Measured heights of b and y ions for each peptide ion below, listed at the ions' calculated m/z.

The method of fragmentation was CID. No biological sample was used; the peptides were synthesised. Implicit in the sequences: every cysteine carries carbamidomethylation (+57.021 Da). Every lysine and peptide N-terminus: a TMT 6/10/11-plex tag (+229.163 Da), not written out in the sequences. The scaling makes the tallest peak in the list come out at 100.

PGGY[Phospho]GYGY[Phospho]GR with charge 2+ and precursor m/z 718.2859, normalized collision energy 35
232.140 18 y2
327.223 3 b1
348.131 1 y5²⁺
376.642 21 y6²⁺
384.244 43 b2
441.266 32 b3
475.170 38 y3
498.157 4 y7²⁺
532.192 75 y4
555.178 7 y9²⁺
684.296 69 b4
695.255 100 y5
741.317 48 b5
752.276 69 y6
904.380 96 b6
961.402 73 b7
995.306 29 y7
1052.328 48 y8
1109.349 41 y9
1204.432 62 b8
1261.453 71 b9

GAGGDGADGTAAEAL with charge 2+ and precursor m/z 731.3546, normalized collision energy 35
332.182 12 y3
358.229 6 b2
403.219 12 y4
474.256 12 y5
587.299 6 b5
632.325 12 y7
644.320 6 b6
715.357 44 b7
747.352 6 y8
830.384 31 b8
887.406 12 b9
988.453 75 b10
1059.490 100 b11
1130.528 44 b12
1259.570 31 b13

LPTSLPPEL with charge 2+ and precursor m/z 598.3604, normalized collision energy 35
343.254 1 b1
358.197 2 y3
455.250 96 y4
541.355 17 b3
568.334 7 y5
628.387 2 b4
741.471 100 b5
838.524 2 b6
853.467 1 y8

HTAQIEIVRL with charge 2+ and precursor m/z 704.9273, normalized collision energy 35
288.203 3 y2
367.229 23 b1
387.271 8 y3
390.732 6 b5²⁺
455.253 48 b6²⁺
468.277 10 b2
500.355 31 y4
511.795 22 b7²⁺
521.816 3 y9²⁺
539.314 12 b3
561.329 3 b8²⁺
629.398 10 y5
639.380 100 b9²⁺
667.372 20 b4
742.482 8 y6
780.457 12 b5
870.541 12 y7
909.499 48 b6
941.578 29 y8
1022.583 14 b7
1042.625 64 y9
1121.652 9 b8

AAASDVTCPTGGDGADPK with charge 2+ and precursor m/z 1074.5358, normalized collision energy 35
372.244 2 b2
376.276 3 y1
443.282 2 b3
473.328 100 y2
530.314 2 b4
588.355 2 y3
645.341 26 b5
716.414 15 y5
744.409 10 b6
831.441 2 y6
845.457 10 b7
888.462 2 y7
945.484 3 y8
1005.487 17 b8
1143.584 14 y10
1203.588 4 b10
1260.609 3 b11
1303.615 5 y11
1317.631 2 b12
1404.663 6 y12
1432.658 34 b13
1503.731 8 y13
1560.716 4 b15
1618.758 1 y14
1675.743 94 b16
1705.790 2 y15
1776.827 1 y16
1847.864 1 y17

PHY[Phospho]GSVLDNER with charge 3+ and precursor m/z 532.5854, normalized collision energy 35
175.119 13 y1
232.645 8 b2²⁺
267.119 1 y4²⁺
304.162 7 y2
323.661 5 y5²⁺
327.223 2 b1
354.159 17 b3²⁺
373.196 2 y6²⁺
382.670 41 b4²⁺
416.712 5 y7²⁺
418.204 65 y3
426.186 33 b5²⁺
445.222 8 y8²⁺
464.282 27 b2
475.720 68 b6²⁺
566.737 6 y9²⁺
589.776 29 b8²⁺
635.267 2 y10²⁺
646.315 100 y5
707.312 5 b3
711.319 20 b10²⁺
745.384 17 y6
764.333 5 b4
832.416 10 y7
851.365 5 b5
889.437 13 y8
950.433 9 b6
1132.467 2 y9

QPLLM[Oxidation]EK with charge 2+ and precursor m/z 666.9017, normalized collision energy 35
358.229 100 b1
376.276 28 y1
383.223 1 y4²⁺
439.765 5 y5²⁺
455.282 3 b2
488.291 38 y6²⁺
505.318 10 y2
568.366 10 b3
652.354 17 y3
681.450 10 b4
765.438 8 y4
828.485 4 b5
878.522 1 y5
957.528 16 b6
975.575 97 y6

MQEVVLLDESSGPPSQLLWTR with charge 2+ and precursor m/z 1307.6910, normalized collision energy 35
462.246 6 y3
489.269 16 b2
575.330 6 y4
618.312 67 b3
688.414 7 y5
717.380 75 b4
816.449 93 b5
843.428 1 y15²⁺
903.505 4 y7
929.533 84 b6
949.505 1 y17²⁺
999.039 1 y18²⁺
1000.557 9 y8
1042.617 42 b7
1063.560 2 y19²⁺
1097.610 60 y9
1127.589 1 y20²⁺
1154.632 46 y10
1157.644 97 b8
1241.664 29 y11
1286.686 22 b9
1328.696 48 y12
1373.718 13 b10
1457.738 100 y13
1460.750 9 b11
1517.772 15 b12
1572.765 65 y14
1614.825 3 b13
1685.849 49 y15
1798.909 50 b15
1898.002 31 y17
1926.968 3 b16
1997.070 13 y18

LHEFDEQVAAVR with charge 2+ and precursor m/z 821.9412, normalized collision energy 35
274.187 4 y2
343.254 26 b1
345.224 4 y3
416.262 10 y4
444.233 1 y8²⁺
480.313 16 b2
500.750 5 b6²⁺
515.330 6 y5
564.780 24 b7²⁺
582.288 1 y10²⁺
609.356 26 b3
614.314 17 b8²⁺
643.389 27 y6
649.833 21 b9²⁺
650.818 11 y11²⁺
685.351 7 b10²⁺
734.885 7 b11²⁺
756.424 15 b4
772.431 100 y7
871.451 84 b5
887.458 15 y8
1000.494 17 b6
1034.526 57 y9
1128.552 9 b7
1163.569 31 y10
1227.621 11 b8
1298.658 11 b9
1300.628 67 y11
1369.695 8 b10
1468.763 16 b11